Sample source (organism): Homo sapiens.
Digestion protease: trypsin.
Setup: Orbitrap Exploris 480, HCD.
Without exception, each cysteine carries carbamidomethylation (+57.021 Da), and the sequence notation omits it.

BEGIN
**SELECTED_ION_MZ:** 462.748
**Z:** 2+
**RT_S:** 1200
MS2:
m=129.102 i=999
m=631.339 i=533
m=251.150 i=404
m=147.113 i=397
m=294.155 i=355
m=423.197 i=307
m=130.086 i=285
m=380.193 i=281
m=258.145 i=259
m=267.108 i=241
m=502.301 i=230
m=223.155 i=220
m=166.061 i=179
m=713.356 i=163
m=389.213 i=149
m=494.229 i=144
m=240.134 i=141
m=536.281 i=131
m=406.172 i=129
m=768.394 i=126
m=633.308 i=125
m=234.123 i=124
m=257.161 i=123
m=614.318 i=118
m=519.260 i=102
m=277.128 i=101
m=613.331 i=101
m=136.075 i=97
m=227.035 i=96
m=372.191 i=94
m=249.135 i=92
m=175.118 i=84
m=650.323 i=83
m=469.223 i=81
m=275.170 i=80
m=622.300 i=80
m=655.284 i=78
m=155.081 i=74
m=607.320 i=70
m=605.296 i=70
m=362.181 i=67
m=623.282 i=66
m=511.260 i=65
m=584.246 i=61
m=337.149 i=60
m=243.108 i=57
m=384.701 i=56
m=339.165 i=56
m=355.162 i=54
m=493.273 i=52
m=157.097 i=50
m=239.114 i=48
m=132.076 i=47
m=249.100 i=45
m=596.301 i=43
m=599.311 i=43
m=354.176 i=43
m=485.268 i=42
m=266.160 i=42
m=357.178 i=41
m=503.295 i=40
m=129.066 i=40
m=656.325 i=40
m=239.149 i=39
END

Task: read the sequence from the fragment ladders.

Given a precursor m/z of 462.748 and a charge of 2+, the neutral mass equals 923.481 Da.

With water plus a proton (19.018) as the starting point, the y ladder from the C-terminus reads:
y1 147.113: +128.095 = K
y2 275.170: +128.057 = Q
y3 389.213: +114.043 = N
y4 502.301: +113.088 = L/I
y5 631.339: +129.038 = E
y6 768.394: +137.055 = H
End of the y ladder to MH+: 156.09 = a gap consistent with R, or G + V

b ladder from the N-terminus, baseline proton = 1.007:
b(n) 157.097: +156.090 = a gap consistent with R, or G + V
b(n) 294.155: +137.058 = H
b(n) 423.197: +129.042 = E
b(n) 536.281: +113.084 = L/I
b(n) 650.323: +114.042 = N
From: last b ion; to: whole peptide (MH+ - H2O); difference: 256.16 = a gap consistent with K + Q

Together the steps give [gap 156.090]HELNQK, with each open stretch written as its mass. L is written for L/I.

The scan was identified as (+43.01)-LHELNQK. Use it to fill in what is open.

- (+43.01)-L: calculated 156.090, observed 156.090
Total: 923.482 Da calculated, 923.481 Da from the precursor.

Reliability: high, 85%
Fragment ions:
  129.102 a(1)
  130.086 y(1)-17
  147.113 y(1)
  157.097 b(1)
  239.114 int. HE-28
  243.108 int. NQ
  249.100 int. HE-18
  257.161 y(2)-18
  258.145 y(2)-17
  266.160 a(2)
  267.108 int. HE
  275.170 y(2)
  294.155 b(2)
  339.165 int. ELN-18
  357.178 int. ELN
  362.181 int. HEL-18
  380.193 int. HEL
  384.701 y(6)(2+)
  389.213 y(3)
  423.197 b(3)
  485.268 y(4)-17
  502.301 y(4)
  536.281 b(4)
  613.331 y(5)-18
  614.318 y(5)-17
  631.339 y(5)
  650.323 b(5)
  768.394 y(6)